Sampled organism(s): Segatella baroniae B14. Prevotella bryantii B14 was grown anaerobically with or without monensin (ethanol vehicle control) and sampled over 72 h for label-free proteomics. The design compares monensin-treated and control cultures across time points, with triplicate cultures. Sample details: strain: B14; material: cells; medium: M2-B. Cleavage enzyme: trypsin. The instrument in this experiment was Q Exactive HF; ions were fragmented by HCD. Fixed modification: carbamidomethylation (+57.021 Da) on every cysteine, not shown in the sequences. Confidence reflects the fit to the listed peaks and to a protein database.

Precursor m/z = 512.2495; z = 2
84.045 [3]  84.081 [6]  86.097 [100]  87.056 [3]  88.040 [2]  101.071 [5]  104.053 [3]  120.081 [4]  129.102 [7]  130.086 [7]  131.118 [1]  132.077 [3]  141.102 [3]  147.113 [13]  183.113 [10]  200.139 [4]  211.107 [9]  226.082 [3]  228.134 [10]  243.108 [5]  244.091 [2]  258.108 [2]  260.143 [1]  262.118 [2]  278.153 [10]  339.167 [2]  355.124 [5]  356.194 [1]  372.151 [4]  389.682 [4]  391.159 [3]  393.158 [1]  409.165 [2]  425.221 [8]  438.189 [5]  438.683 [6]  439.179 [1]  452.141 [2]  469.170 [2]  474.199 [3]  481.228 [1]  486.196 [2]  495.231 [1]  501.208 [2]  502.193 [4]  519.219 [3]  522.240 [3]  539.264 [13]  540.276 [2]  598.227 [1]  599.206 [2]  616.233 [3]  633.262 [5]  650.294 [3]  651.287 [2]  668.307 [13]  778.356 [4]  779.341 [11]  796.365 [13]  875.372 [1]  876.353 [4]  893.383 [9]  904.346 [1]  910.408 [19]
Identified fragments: 147.113 -> y(1) +K, 278.153 -> y(2) +M, 425.221 -> y(3) +F, 539.264 -> y(4) +N, 668.307 -> y(5) +E, 796.365 -> y(6) +Q, 910.408 -> y(7) +N, 228.134 -> b(2) +IN, 356.194 -> b(3) +Q, 129.102 -> y(1)-H2O, 130.086 -> y(1)-NH3, 260.143 -> y(2)-H2O, 522.240 -> y(4)-NH3, 650.294 -> y(5)-H2O, 778.356 -> y(6)-H2O, 779.341 -> y(6)-NH3, 389.682 -> y(6)-H2O^2+, 893.383 -> y(7)-NH3, 211.107 -> b(2)-NH3, 339.167 -> b(3)-NH3, 200.139 -> a(2), 226.082 -> int. EN-H2O, 243.108 -> int. NQ, 244.091 -> int. EN, 258.108 -> int. QE, 262.118 -> int. NF, 372.151 -> int. NQE, 391.159 -> int. ENF, 393.158 -> int. NFM, 486.196 -> int. NQEN, 519.219 -> int. QENF, 84.045 -> Imm-E-H2O, 84.081 -> Imm-K-NH3, 86.097 -> Imm-L/I, 87.056 -> Imm-N, 101.071 -> Imm-Q, 104.053 -> Imm-M, 120.081 -> Imm-F
Top candidate: INQENFMK [very strong, 99%]
Mass error: -1.0 ppm | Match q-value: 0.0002 | Source protein: TonB-dependent outer membrane receptor (PBR_2400, D8DUK7) | Organism: Segatella baroniae | Precursor neutral mass: 1022.484 Da